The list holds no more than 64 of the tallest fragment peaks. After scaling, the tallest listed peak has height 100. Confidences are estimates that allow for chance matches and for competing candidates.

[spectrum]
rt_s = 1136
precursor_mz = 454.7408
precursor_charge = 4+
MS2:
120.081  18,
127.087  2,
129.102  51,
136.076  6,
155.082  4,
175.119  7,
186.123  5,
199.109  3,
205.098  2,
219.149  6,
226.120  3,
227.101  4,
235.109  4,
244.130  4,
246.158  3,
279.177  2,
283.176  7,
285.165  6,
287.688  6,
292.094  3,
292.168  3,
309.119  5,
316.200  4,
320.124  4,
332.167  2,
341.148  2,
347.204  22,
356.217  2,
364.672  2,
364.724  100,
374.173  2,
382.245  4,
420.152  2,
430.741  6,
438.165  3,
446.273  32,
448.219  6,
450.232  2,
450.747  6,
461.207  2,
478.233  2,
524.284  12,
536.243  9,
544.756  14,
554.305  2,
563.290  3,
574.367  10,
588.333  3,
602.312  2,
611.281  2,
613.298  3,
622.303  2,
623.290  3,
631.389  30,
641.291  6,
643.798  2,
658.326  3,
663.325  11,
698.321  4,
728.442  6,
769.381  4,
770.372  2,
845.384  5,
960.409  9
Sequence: KDFSYKFGDPGKVTAR, 99%
Mods: none | Calculated monoisotopic mass: 1814.9315 Da | Intensity explained: 73% | Bonds covered: 13 of 15 | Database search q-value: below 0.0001 | Species: Akkermansia muciniphila | Order not shown by the fragments: F3-S4, G8-D9
Peak annotations:
y1: 175.119
y2: 246.158
y3: 347.204
y4: 446.273
y5: 574.367
y5++: 287.688
y6: 631.389
y6++: 316.200
y7: 728.442
y7++: 364.724
y9++: 450.747
y10++: 524.284
y11++: 588.333
y15+++: 563.290
b2: 244.130
b4: 478.233
b5: 641.291
b6: 769.381
b9++: 544.756
y5-NH3++: 279.177
b2-H2O: 226.120
b2-NH3: 227.101
b3-NH3: 374.173
b4-NH3: 461.207
b5-H2O: 623.290
b9-NH3++: 536.243
a5: 613.298
prec-H2O++++: 450.232
int PG-CO: 127.087
int PG: 155.082
int GK: 186.123
int FG: 205.098
int FS: 235.109
int PGK: 283.176
int YK: 292.168
int FGD: 320.124
int PGKV: 382.245
int KFGD: 448.219
imm F: 120.081
imm Y: 136.076

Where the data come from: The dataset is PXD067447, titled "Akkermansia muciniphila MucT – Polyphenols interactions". The sample comes from Akkermansia muciniphila ATCC BAA-835. Conditions of this sample: strain: MucT (ATCC BAA-835); material: cells; medium: basal medium; treatment: vehicle control; time: 12 h. Proteins were digested with trypsin. Tandem mass spectra were obtained on Orbitrap Exploris 480 by means of HCD fragmentation.